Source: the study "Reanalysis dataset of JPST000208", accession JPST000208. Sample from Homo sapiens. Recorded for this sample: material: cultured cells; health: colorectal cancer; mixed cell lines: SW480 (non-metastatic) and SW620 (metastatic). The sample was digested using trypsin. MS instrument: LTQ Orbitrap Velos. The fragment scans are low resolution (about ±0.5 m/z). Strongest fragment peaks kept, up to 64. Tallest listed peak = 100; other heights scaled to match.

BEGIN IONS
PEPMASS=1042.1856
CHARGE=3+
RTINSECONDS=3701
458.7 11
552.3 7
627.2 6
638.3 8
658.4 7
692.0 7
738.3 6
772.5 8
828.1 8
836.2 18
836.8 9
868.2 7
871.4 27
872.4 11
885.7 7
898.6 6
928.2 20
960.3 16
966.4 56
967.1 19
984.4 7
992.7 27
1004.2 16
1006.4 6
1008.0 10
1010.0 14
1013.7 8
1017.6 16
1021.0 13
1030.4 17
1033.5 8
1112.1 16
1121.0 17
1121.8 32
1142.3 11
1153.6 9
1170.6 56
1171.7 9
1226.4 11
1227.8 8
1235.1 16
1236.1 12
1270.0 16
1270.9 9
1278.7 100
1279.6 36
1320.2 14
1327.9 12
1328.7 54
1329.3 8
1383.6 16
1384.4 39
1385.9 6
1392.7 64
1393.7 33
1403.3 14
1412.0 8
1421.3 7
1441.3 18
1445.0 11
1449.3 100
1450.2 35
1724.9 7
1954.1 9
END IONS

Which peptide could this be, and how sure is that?
NLLEVSEVEQELAC[Carbamidomethyl]QNDHSSALQNIKR (prob. 0.99)

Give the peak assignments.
{"552.3": "b5-NH3+", "638.3": "b6-H2O+", "658.4": "y5+", "692.0": "y12++", "836.2": "y14++", "871.4": "y15++", "928.2": "y16++", "966.4": "y25+++", "992.7": "y17++", "1004.2": "y26+++", "1013.7": "b9+", "1112.1": "y19-H2O++", "1121.0": "y19++", "1142.3": "b20++", "1153.6": "y10+", "1170.6": "y20++", "1235.1": "y21++", "1278.7": "y22++", "1327.9": "y23++", "1383.6": "b12+", "1392.7": "y24++", "1412.0": "b25++", "1449.3": "y25++"}

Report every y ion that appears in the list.
y5, y10, y12, y14, y15, y16, y17, y19, y20, y21, y22, y23, y24, y25 and y26.

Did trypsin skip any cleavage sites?
The number of missed sites is 1: after K26.

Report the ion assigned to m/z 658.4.
At m/z 658.4: y5+, corresponding to the last 5 residues (QNIKR), charge 1+.

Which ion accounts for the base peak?
At m/z 1449.3: y25++, corresponding to the last 25 residues (LEVSEVEQELACQNDHSSALQNIKR), charge 2+.